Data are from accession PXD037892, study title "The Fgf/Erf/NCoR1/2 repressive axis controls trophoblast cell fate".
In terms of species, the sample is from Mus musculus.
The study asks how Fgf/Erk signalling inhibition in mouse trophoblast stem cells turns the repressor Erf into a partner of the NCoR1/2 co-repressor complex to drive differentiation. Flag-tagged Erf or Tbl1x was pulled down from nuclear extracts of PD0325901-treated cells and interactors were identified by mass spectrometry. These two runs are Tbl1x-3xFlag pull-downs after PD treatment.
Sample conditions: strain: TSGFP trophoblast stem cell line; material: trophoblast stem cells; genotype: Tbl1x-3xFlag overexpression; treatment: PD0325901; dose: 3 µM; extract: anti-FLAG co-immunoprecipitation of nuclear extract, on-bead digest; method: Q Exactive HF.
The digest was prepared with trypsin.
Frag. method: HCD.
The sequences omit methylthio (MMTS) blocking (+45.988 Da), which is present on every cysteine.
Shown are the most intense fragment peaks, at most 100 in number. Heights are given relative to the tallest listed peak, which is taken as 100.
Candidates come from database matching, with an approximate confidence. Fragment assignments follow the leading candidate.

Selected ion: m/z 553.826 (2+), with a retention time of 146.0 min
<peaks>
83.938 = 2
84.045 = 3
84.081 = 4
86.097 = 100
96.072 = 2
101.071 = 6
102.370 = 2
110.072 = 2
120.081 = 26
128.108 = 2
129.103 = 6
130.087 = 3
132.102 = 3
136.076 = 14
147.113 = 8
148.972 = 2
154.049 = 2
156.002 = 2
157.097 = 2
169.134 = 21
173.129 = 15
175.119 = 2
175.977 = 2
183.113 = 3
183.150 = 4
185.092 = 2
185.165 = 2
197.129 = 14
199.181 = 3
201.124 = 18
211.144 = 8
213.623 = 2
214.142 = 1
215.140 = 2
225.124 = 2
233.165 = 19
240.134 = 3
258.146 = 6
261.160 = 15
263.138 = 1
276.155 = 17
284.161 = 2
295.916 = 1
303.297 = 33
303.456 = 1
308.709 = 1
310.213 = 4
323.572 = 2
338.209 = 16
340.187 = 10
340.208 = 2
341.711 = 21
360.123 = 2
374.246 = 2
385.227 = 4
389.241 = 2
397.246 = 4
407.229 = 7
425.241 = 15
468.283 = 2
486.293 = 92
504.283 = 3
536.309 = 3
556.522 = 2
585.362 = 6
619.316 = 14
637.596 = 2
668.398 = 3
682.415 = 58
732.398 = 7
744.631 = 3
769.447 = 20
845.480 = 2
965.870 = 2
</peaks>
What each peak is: 86.097 immonium L/I | 486.293 y_4+ | 682.415 y_6+ | 341.711 y_6++ | 769.447 y_7+ | 201.124 internal-LS | 276.155 y_2+ | 338.209 b_3+ | 173.129 internal-LS-CO | 425.241 b_4+ | 197.129 a_2+ | 340.187 internal-PIE | 147.113 y_1+ | 211.144 internal-PI | 407.229 b_4-H2O+ | 101.071 immonium Q | 258.146 y_2-H2O+ | 129.103 y_1-H2O+ | 585.362 y_5+ | 84.081 immonium K-NH3 | 385.227 y_7++ | 310.213 a_3+ | 183.150 internal-PI-CO | 397.246 a_4+ | 504.283 b_5-H2O+ | 84.045 a_1+ | 536.309 internal-PVPIE | 183.113 internal-LS-H2O | 130.087 y_1-NH3+ | 284.161 internal-SPV | 468.283 y_4-H2O+ | 185.092 internal-SP | 389.241 y_3+ | 157.097 internal-SP-CO | 225.124 b_2+
What it could be: {"[Gln->pyro-Glu]-QLLSPVPIEK": "99%"}
Calculated monoisotopic mass: 1105.6383 Da | Explained intensity: 70% | Neutral mass: 1105.637 Da | Residues the ladder does not order: Q1-L2